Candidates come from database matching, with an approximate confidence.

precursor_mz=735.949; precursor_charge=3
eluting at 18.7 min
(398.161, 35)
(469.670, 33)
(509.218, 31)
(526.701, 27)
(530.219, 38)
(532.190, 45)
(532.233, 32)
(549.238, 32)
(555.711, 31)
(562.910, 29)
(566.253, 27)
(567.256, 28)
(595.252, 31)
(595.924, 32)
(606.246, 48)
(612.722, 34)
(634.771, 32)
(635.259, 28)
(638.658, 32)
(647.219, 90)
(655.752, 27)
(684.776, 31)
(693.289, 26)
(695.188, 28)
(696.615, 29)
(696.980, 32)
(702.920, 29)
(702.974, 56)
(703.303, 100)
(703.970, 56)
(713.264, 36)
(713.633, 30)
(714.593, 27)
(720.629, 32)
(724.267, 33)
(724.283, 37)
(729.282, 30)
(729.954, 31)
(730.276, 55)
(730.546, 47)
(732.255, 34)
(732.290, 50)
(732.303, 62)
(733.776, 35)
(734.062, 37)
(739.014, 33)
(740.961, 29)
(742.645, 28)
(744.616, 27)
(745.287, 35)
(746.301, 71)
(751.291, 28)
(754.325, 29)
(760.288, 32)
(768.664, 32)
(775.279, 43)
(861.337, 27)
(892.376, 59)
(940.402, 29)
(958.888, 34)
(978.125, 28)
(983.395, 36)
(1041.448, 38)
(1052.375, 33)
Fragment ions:
532.190	y4
647.219	y5 +D
775.279	y6 +Q
469.670	y7²⁺ +Y
1052.375	y9 +GG
526.701	y9²⁺
655.752	y13²⁺
566.253	b5
983.395	b10
606.246	b14²⁺
703.303	p-H3PO4³⁺
729.954	p-H2O³⁺
730.276	p-NH3³⁺
Interpretation: HQGGWTDGGSGGGGGYQDGGY[+79.9663]R (confidence 90%)
Calculated mass: 2204.8297 Da
Intensity explained: 25%
Bond coverage: 9 of 21
Protein: Protein FAM98A (FAM98A, Q8NCA5)
Location: 379-400
Residues the ladder does not order: H1-W5, T6-G9, G19-R22

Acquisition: organism=Homo sapiens. Digestion protease: trypsin.